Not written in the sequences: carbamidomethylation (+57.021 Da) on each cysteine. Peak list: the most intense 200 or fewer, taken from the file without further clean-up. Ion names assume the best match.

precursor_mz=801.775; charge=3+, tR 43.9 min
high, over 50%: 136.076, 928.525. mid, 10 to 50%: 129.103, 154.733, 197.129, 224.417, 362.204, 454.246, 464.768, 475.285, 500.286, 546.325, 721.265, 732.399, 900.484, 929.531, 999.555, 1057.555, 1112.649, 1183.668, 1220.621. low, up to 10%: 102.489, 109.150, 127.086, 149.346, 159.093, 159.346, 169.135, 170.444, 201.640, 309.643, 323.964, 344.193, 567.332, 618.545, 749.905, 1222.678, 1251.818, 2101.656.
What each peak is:
  129.103 y1-H2O
  136.076 imm Y
  159.093 imm W
  197.129 internal PV
  344.193 y4-H2O
  362.204 y4
  464.768 y9²⁺
  475.285 y5
  500.286 b8²⁺
  546.325 y6
  732.399 y7
  900.484 b7
  928.525 y9
  929.531 y9 13C
  999.555 b8
  1057.555 y10
  1112.649 b9
  1183.668 b10
  1220.621 y11
Best match: IKDWSK[+43.0058]VVLAYEPVWAIGTGK
Probability correct: 55%
Could also be: IK[+43.0058]DWSKVVLAYEPVWAIGTGK - 35%
Localization is not certain.
Protein match: Triosephosphate isomerase (A0A2P0XIH0)
Protein positions: 153-173
Species: Periplaneta americana

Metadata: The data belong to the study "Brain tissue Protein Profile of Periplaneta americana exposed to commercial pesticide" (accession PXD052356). Species: Periplaneta americana. Brain lysate in urea/thiourea buffer, TCEP/DTT reduction, trypsin digestion, desalting; EASY-nLC 1200 with PepMap C18 50 cm column, 60 min gradient; Q Exactive Plus Orbitrap, m/z 350-2000. Sample details: material: brain tissue; treatment: commercial pesticide (Laxman Rekha). Proteins were cut into peptides with trypsin. Precursors were fragmented using HCD.